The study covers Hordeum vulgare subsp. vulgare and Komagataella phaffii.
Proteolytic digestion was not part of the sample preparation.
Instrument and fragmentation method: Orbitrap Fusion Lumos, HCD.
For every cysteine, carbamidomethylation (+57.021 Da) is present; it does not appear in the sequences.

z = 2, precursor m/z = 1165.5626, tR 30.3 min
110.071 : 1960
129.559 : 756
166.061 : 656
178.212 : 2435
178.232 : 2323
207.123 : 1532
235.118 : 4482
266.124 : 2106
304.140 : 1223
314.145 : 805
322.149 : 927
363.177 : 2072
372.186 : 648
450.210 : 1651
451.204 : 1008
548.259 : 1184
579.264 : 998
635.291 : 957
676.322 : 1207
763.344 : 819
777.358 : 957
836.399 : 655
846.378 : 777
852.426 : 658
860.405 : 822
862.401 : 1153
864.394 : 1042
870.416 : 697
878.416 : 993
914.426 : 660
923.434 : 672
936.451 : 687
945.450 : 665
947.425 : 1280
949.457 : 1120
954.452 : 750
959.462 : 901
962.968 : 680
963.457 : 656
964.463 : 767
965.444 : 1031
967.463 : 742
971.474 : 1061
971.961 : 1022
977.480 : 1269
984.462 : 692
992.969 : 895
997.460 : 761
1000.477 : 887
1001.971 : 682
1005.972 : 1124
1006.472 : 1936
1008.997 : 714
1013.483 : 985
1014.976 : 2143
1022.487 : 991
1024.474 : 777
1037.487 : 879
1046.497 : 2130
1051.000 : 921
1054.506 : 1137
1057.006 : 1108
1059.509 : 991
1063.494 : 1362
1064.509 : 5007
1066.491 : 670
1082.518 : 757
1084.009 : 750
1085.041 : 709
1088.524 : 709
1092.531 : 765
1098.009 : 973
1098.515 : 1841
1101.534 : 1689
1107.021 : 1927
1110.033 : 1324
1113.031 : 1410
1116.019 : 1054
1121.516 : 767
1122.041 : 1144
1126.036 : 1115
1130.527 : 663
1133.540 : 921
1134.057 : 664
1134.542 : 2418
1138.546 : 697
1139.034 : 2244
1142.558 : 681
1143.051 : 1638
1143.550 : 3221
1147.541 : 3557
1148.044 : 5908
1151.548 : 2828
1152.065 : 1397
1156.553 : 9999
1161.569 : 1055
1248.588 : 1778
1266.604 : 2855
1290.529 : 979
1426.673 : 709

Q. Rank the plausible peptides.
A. {"SPHQGQQTTVSPHQGQQTTVSP": "99%"}

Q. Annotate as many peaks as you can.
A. y9 945.450, y10 1082.518, y12 1266.604, y21++ 1122.041, b3 322.149, b4 450.210, b6 635.291, b7 763.344, b8 864.394, b9 965.444, b10 1064.509, b11 1151.548, b12 1248.588, b18++ 964.463, b19++ 1014.976, y11-H2O 1161.569, y21-H2O++ 1113.031, b3-H2O 304.140, b8-H2O 846.378, b9-H2O 947.425, b10-H2O 1046.497, b11-H2O 1133.540, b15-NH3++ 777.358, b19-H2O++ 1005.972, b19-NH3++ 1006.472, a8 836.399, parent-H2O++ 1156.553, internal-QGQ 314.145, internal-PHQ 363.177, internal-HQGQ 451.204, internal-PHQGQ 548.259, imm(H) 110.071

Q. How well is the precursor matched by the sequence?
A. theoretical_mz=1165.5596; error=+2.6 ppm.